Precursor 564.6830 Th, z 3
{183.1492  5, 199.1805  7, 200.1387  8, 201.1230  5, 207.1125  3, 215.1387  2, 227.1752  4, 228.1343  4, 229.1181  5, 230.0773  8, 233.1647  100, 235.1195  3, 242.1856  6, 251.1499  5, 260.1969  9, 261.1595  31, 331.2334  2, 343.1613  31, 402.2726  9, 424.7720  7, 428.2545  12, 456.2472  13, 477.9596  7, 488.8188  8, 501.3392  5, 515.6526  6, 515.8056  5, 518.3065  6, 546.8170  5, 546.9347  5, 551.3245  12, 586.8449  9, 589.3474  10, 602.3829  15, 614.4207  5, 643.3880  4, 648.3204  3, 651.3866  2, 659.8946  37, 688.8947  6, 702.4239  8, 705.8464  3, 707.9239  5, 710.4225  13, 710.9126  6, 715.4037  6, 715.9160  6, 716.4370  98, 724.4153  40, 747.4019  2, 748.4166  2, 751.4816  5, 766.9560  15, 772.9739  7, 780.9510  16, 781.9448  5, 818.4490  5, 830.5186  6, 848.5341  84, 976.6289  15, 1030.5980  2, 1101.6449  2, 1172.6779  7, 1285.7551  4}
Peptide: FILDNLKPHLVAALK
Confidence: 99%
Mods: none | Precursor error: +8.1 ppm | Share of listed intensity explained: 72% | Protein: Sacsin (SACS, Q9NZJ4) | Measured neutral mass: 1691.027 Da
Interpreted peaks:
  199.18 internal-IL-28
  200.14 internal-NL-28
  201.12 internal-LD-28
  227.18 internal-IL
  228.13 internal-NL
  229.12 internal-LD
  230.08 internal-DN
  233.16 a2
  235.12 internal-PH
  242.19 y2-18
  251.15 internal-HL
  260.20 y2
  261.16 b2
  331.23 y3
  343.16 internal-LDN
  402.27 y4
  424.77 y8^2
  456.25 internal-ILDN
  477.96 y13^3
  488.82 y9^2
  501.34 y5
  515.65 y14^3
  518.31 internal-PHLVA
  589.35 internal-PHLVAA
  602.38 y11^2
  614.42 y6
  651.39 y12-17^2
  659.89 y12^2
  716.44 y13^2
  751.48 y7
  772.97 y14^2
  848.53 y8
  976.63 y9

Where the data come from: The sample comes from Homo sapiens. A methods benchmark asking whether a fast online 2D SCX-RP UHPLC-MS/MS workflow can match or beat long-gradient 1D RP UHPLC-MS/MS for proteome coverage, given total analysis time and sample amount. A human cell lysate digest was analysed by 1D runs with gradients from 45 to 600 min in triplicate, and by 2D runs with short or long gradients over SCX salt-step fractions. Experimental condition: run type: fraction series; material: cell lysate tryptic digest; method: 2D SCX-RP UHPLC-MS/MS, long gradients; fraction: SCX 500 mM salt step. Enzymatic digestion was performed using trypsin. Fragmentation technique: HCD.